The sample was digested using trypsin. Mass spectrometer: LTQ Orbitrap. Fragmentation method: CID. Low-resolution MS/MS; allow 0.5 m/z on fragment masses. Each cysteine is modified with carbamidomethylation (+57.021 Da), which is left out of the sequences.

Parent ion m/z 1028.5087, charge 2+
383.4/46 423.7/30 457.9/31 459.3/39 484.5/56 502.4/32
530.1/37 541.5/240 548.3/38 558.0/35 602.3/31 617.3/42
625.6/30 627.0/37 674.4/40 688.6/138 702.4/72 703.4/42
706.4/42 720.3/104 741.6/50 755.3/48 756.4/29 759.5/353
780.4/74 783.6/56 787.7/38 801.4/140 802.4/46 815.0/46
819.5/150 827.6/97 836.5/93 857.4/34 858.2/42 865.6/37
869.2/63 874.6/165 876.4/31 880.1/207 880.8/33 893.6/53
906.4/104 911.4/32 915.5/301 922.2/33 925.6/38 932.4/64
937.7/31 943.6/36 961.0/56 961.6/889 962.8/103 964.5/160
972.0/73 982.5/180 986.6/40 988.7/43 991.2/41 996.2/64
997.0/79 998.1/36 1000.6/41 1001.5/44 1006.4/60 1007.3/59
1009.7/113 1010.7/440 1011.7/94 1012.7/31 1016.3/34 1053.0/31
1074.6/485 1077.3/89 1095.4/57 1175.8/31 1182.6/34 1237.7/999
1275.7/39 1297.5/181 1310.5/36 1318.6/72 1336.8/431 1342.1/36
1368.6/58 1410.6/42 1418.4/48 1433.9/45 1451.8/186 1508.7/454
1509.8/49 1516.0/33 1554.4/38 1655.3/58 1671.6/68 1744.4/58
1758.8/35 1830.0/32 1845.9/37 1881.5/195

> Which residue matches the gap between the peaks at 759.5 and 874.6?
Here the gap is 115.1, a match for aspartate (D) with its residue mass of 115.0.

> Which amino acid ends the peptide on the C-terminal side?
R = arginine.

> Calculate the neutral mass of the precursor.
From (m/z − 1.00728) × 2 we get 2055.003 Da.

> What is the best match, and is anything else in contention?
ILASYGDVYISDAFGTAHR (0.99)

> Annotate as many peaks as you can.
y3 383.4
y4 484.5
y5 541.5
y6 688.6
y7 759.5
y8 874.6
y9 961.6
y10 1074.6
y11 1237.7
y12 1336.8
y13 1451.8
y14 1508.7
y15²⁺ 836.5
y16 1758.8
y16²⁺ 880.1
y17 1830.0
y17²⁺ 915.5
b5 548.3
b7 720.3
b8 819.5
b9 982.5
b11 1182.6
b12 1297.5
b13 1368.6
b14 1516.0
y9-H2O 943.6
y13-H2O 1433.9
y15-H2O²⁺ 827.6
y17-H2O²⁺ 906.4
b7-H2O 702.4
b8-H2O 801.4
b9-H2O 964.5
b7-H2O isotope 703.4
b8-H2O isotope 802.4
y14 isotope 1509.8

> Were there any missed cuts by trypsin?
Missed cleavages: none.